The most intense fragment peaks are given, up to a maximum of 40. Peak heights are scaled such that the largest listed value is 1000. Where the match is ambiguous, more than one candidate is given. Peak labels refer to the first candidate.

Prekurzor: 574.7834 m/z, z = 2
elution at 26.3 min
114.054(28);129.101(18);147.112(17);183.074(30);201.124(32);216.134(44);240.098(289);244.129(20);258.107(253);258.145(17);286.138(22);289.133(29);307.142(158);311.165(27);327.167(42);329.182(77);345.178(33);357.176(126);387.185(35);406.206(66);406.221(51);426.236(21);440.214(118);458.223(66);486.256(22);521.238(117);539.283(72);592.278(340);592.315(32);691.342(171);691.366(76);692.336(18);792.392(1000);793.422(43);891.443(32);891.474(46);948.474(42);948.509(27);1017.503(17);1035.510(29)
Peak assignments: 147.112 y1 +K; 307.142 y2 +C[+57.0215]; 406.206 y3 +V; 521.238 y4 +D; 592.278 y5 +A; 691.342 y6 +V; 792.392 y7 +T; 948.474 y9 +GV; 1035.510 y10 +S; 114.054 b1 +[+42.0106]-A; 258.107 b3 +SG; 357.176 b4 +V; 458.223 b5 +T; 129.101 y1-H2O; 289.133 y2-H2O; 1017.503 y10-H2O; 183.074 b2-H2O; 240.098 b3-H2O; 440.214 b5-H2O; 539.283 b6-H2O; 329.182 a4; 201.124 VT internal; 244.129 SGV internal; 258.145 GVT internal; 286.138 VAD internal; 345.178 SGVT internal; 387.185 TVAD internal
Leading candidate: [+42.0106]-ASGVTVADVC[+57.0215]K
Match confidence: very high, 99%
Not ruled out: none
Calculated mass: 1147.5543 Da
Error: -1.8 ppm
Bond coverage: 10 of 10
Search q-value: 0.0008
Measured neutral mass: 1147.552 Da

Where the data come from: Recorded for this sample: organism: Vespa mandarinia; material: venom sac (female wasp); extract: acetone-precipitated protein, SDS-PAGE in-gel tryptic digest. The protease used was trypsin. Instrument = TripleTOF 5600+.